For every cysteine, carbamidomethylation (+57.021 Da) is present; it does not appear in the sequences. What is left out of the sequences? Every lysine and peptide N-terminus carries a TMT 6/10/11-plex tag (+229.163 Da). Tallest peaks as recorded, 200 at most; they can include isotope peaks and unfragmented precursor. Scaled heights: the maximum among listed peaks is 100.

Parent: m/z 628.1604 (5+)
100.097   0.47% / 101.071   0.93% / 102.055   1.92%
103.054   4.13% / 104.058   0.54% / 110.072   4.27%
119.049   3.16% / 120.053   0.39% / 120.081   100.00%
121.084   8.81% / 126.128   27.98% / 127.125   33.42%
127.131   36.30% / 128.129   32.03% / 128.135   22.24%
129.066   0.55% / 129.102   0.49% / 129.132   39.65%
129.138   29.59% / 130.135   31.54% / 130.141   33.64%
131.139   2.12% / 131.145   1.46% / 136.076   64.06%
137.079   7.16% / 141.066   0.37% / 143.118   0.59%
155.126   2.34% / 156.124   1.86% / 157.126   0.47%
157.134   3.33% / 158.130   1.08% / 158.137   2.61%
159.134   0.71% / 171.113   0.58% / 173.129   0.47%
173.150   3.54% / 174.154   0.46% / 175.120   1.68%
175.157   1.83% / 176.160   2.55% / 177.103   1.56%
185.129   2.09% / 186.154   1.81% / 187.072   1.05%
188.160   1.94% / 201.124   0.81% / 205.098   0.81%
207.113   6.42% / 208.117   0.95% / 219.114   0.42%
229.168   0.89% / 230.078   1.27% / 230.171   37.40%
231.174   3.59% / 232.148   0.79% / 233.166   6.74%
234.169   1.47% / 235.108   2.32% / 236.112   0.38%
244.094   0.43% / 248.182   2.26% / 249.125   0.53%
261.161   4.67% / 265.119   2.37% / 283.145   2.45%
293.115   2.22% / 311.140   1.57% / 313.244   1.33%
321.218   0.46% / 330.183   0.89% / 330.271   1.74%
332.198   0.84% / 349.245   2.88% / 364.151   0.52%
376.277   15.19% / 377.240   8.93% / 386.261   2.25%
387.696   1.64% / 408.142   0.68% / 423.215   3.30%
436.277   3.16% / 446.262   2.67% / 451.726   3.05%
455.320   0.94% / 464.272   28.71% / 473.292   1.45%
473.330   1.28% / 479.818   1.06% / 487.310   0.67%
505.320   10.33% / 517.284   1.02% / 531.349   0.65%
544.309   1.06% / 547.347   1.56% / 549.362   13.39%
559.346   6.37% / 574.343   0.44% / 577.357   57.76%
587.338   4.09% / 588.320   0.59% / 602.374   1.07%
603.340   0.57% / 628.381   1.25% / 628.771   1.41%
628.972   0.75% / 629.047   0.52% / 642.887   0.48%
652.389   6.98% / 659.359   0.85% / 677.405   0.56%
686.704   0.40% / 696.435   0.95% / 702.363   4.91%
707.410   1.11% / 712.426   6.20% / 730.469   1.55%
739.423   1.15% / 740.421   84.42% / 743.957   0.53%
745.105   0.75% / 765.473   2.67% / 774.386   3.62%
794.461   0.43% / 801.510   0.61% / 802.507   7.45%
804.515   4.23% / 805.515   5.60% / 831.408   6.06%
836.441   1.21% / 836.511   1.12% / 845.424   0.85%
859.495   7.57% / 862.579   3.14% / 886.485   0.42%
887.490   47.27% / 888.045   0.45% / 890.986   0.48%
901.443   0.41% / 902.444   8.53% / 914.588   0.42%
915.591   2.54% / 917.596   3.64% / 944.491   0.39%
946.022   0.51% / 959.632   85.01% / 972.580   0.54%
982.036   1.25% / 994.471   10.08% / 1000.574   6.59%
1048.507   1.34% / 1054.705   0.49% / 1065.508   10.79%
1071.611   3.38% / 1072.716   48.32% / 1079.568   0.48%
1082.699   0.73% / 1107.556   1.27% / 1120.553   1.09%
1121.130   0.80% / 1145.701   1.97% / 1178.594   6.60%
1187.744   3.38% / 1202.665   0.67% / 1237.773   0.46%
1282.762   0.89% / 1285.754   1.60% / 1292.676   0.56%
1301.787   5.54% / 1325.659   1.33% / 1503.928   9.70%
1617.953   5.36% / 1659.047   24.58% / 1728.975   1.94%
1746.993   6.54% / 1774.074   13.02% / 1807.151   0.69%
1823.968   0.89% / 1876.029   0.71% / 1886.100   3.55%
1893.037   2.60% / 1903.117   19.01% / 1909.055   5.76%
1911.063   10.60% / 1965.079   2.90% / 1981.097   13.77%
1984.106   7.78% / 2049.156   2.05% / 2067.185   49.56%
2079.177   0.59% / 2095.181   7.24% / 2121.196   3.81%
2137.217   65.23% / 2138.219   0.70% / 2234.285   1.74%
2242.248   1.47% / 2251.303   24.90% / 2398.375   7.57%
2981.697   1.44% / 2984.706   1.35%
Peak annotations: y1+ +K at 376.277, y2+ +E at 505.320, y3+ +K at 862.579, y4+ +P at 959.632, y5+ +I at 1072.716, y6+ +D at 1187.744, y7+ +N at 1301.787, y8+ +K at 1659.047, y9+ +D at 1774.074, y10+ +E at 1903.117, y12+ +AY at 2137.217, b1+ +F at 377.240, b2+ +S at 464.272, b3+ +L at 577.357, b4+ +Y at 740.421, b5+ +F at 887.490, b6+ +L at 1000.574, b7+ +A at 1071.611, y2-H2O+ at 487.310, y5-H2O+ at 1054.705, y7-NH3++ at 642.887, y10-NH3+ at 1886.100, y11-NH3+ at 2049.156, b2-H2O+ at 446.262, b3-H2O+ at 559.346, a1+ at 349.245, a2+ at 436.277, a3+ at 549.362, a4+ at 712.426, a5+ at 859.495, a6+ at 972.580, int(LA-CO) at 157.134, int(SL-CO) at 173.129, int(LA) at 185.129, int(SL) at 201.124, int(AY-CO) at 207.113, int(ND) at 230.078, int(FL-CO) at 233.166, int(AY) at 235.108, int(FL) at 261.161, int(YE-CO) at 265.119, int(YF-CO) at 283.145, int(YE) at 293.115, int(YF) at 311.140, int(FLA) at 332.198, int(AYE) at 364.151, int(YED) at 408.142, int(PK) at 455.320, int(DK) at 473.292, int(DKN) at 587.338, int(DKND) at 702.363, immonium E at 102.055, immonium F at 120.081, immonium Y at 136.076, whole tag at 230.171, tag reporter at 126.128, tag reporter at 127.125, tag reporter at 127.131, tag reporter at 128.129, tag reporter at 128.135, tag reporter at 129.132, tag reporter at 129.138, tag reporter at 130.135, tag reporter at 130.141, tag reporter at 131.139, tag reporter at 131.145, immonium F isotope at 121.084, immonium Y isotope at 137.079, int(AY-CO) isotope at 208.117, whole tag isotope at 231.174, int(FL-CO) isotope at 234.169, int(AY) isotope at 236.112, y12+ isotope at 2138.219
Hits: {"FSLYFLAYEDKNDIPKEK": "confident"}
PTMs: only the fixed ones
Formula: C137[13C]16H234N26[15N]4O39
Explained intensity: 76%
Bonds covered: 17 of 17
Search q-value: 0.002
Species: Homo sapiens
Precursor neutral mass: 3135.766 Da

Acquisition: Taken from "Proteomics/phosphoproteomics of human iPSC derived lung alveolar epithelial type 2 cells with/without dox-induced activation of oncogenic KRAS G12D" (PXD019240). Sample organism: Homo sapiens. The sample: strain: iPSC line with NKX2-1 GFP and SFTPC tdTomato reporters; material: iPSC-derived alveolar epithelial type 2 cells; genotype: doxycycline-inducible KRAS G12D in AAVS1; extract: whole proteome; tmt mix: doxycycline vs vehicle. Proteins were digested with trypsin. Mass spectrometer used: Q Exactive HF-X. Fragments with a clear isotope pattern were recalculated as singly charged ions.